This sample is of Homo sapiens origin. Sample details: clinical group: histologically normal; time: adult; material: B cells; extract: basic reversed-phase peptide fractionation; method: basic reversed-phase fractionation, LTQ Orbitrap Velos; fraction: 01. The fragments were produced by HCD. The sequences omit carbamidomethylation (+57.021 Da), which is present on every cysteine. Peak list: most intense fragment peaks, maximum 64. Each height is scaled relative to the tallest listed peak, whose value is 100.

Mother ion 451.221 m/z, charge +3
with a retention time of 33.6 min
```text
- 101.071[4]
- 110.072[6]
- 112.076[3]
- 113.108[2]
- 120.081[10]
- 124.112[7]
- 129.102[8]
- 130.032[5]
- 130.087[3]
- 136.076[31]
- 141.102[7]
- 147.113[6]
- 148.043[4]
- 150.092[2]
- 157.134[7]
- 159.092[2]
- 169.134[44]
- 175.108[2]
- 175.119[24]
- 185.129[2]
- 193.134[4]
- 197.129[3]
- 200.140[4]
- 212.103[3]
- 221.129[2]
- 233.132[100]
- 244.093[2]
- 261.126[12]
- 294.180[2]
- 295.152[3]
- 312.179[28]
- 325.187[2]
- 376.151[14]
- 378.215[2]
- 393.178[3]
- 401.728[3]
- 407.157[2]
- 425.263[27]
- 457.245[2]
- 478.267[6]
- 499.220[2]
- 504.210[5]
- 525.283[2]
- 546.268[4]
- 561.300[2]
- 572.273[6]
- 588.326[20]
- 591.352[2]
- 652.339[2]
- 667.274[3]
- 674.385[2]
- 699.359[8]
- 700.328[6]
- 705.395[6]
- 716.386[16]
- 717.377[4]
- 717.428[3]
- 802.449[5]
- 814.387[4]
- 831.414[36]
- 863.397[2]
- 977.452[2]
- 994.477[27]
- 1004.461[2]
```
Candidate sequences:
1. M(ox)LPYDQYLHR 99%
PTMs: oxidation on M1
Molecular formula: C61H90N16O17S
Calculated mass: 1350.6391 Da
Backbone bonds with an ion: 8 of 9
Species: Homo sapiens
Observed mass: 1350.641 Da
Stretches of unproven order: M1-L2
Peak annotations: imm. Q at 101.071, imm. H at 110.072, imm. Y at 136.076, y1 at 175.119, b2-CH4SO at 197.129, a2 at 233.132, int. DQ at 244.093, b2 at 261.126, b3-CH4SO at 294.180, y2-NH3 at 295.152, y2 at 312.179, int. PYD at 376.151, int. YDQ at 407.157, y3 at 425.263, b4-CH4SO at 457.245, int. PYDQ at 504.210, y8^2 at 546.268, b5-CH4SO at 572.273, y4 at 588.326, int. PYDQY at 667.274, y5-NH3 at 699.359, b6-CH4SO at 700.328, y5 at 716.386, y6-NH3 at 814.387, y6 at 831.414, b7-CH4SO at 863.397, y7-NH3 at 977.452, y7 at 994.477